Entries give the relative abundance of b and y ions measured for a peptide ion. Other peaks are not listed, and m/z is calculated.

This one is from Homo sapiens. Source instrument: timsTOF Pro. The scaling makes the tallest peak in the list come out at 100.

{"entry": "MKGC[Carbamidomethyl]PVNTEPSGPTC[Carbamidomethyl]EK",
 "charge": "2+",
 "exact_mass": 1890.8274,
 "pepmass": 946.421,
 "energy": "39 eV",
 "ions": [[260.143, 20, "b2"], [477.195, 41, "b4"], [691.308, 45, "y6"], [875.393, 88, "y8"], [1004.435, 45, "y9"], [1017.449, 100, "b9"], [1219.526, 29, "y11"]]}

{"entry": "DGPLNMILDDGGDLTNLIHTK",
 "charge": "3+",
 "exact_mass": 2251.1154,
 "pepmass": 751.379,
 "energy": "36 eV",
 "ions": [[248.160, 25, "y2"], [270.108, 48, "b3"], [383.193, 27, "b4"], [385.219, 81, "y3"], [413.743, 30, "y7²⁺"], [470.285, 10, "y8²⁺"], [497.235, 47, "b5"], [498.303, 47, "y4"], [527.798, 13, "y9²⁺"], [556.309, 8, "y10²⁺"], [584.820, 35, "y11²⁺"], [611.388, 23, "y5"], [628.276, 41, "b6"], [642.333, 37, "y12²⁺"], [699.847, 37, "y13²⁺"], [725.430, 28, "y6"], [741.360, 14, "b7"], [756.389, 65, "y14²⁺"], [812.931, 59, "y15²⁺"], [826.478, 100, "y7"], [854.444, 17, "b8"], [878.451, 46, "y16²⁺"], [935.472, 27, "y17²⁺"], [939.562, 28, "y8"], [969.471, 5, "b9"], [992.014, 10, "y18²⁺"], [1002.988, 4, "b19²⁺"], [1040.541, 8, "y19²⁺"], [1054.589, 9, "y9"], [1111.611, 22, "y10"], [1141.519, 16, "b11"], [1168.632, 13, "y11"], [1198.541, 3, "b12"], [1283.659, 13, "y12"], [1313.568, 10, "b13"], [1398.686, 8, "y13"], [1511.770, 2, "y14"]]}

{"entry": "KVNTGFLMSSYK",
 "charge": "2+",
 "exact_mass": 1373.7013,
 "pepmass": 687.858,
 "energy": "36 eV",
 "ions": [[228.171, 58, "b2"], [310.176, 28, "y2"], [342.214, 53, "b3"], [397.208, 40, "y3"], [484.240, 100, "y4"], [500.283, 29, "b5"], [615.281, 52, "y5"], [728.365, 10, "y6"], [760.435, 57, "b7"], [875.433, 35, "y7"], [891.476, 22, "b8"], [932.455, 43, "y8"], [1033.502, 36, "y9"], [1065.540, 23, "b10"], [1147.545, 42, "y10"], [1246.614, 21, "y11"]]}

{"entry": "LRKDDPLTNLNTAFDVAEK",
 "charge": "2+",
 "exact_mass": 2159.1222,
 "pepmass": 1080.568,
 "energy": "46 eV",
 "ions": [[347.193, 38, "y3"], [446.261, 86, "y4"], [513.314, 26, "b4"], [561.288, 94, "y5"], [628.341, 100, "b5"], [708.356, 26, "y6"], [779.393, 90, "y7"], [880.441, 37, "y8"], [939.526, 12, "b8"], [1221.611, 23, "y11"], [1322.659, 23, "y12"], [1532.796, 22, "y14"], [1647.822, 42, "y15"]]}

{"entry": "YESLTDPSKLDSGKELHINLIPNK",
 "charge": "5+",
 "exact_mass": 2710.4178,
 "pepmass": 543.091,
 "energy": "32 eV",
 "ions": [[261.156, 81, "y2"], [293.113, 75, "b2"], [358.208, 100, "y3"], [380.145, 17, "b3"], [471.293, 12, "y4"], [474.785, 45, "y8²⁺"], [584.377, 17, "y5"], [668.817, 27, "b12²⁺"], [698.420, 45, "y6"], [731.922, 76, "y13²⁺"], [811.504, 31, "y7"], [948.562, 30, "y8"], [953.541, 37, "y17²⁺"]]}